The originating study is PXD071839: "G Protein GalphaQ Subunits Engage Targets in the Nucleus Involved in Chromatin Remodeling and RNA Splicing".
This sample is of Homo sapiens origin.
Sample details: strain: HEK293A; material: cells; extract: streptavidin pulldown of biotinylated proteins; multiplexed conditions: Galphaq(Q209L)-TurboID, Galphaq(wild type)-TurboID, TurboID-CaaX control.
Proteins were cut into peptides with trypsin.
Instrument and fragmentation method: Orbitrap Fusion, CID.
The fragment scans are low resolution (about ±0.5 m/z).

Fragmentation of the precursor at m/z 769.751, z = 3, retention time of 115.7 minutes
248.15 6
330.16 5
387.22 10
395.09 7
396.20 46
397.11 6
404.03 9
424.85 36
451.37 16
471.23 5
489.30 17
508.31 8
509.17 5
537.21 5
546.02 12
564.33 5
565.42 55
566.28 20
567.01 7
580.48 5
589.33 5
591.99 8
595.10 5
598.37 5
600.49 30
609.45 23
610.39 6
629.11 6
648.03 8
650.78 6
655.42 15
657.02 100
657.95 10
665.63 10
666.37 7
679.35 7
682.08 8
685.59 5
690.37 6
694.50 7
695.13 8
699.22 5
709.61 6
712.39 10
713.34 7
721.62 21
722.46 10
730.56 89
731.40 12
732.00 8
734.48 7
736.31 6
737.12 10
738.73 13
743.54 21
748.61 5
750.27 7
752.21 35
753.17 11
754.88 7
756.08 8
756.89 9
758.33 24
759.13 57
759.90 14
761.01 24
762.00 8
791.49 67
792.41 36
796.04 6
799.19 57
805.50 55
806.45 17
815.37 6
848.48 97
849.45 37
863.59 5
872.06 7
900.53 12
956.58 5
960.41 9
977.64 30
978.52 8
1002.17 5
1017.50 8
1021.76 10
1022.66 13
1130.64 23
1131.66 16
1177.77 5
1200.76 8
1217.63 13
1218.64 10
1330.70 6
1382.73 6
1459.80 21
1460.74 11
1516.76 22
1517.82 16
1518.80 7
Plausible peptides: {"[TMTpro]-VDTNAPDLSLEGPE[Carbamidomethyl]GK[TMTpro]": 0.70}
Ions assigned:
396.20 → y_4++
424.85 → y_5++
451.37 → y_1
489.30 → y_6++
508.31 → y_2
546.02 → y_7++
580.48 → y_8-H2O++
589.33 → y_8++
600.49 → b_9-H2O++
609.45 → b_9++
657.02 → b_10-H2O++
721.62 → b_11-H2O++
730.56 → b_11++
734.48 → b_4
752.21 → y_11++
759.13 → b_12++
791.49 → y_4
792.41 → y_4 isotope
805.50 → b_5
806.45 → b_5 isotope
848.48 → y_5
849.45 → y_5 isotope
900.53 → b_14++
977.64 → y_6
978.52 → y_6 isotope
1017.50 → b_7
1130.64 → b_8
1131.66 → b_8 isotope
1177.77 → y_8
1217.63 → b_9
1218.64 → b_9 isotope
1330.70 → b_10
1459.80 → b_11
1460.74 → b_11 isotope
1516.76 → b_12
1517.82 → b_12 isotope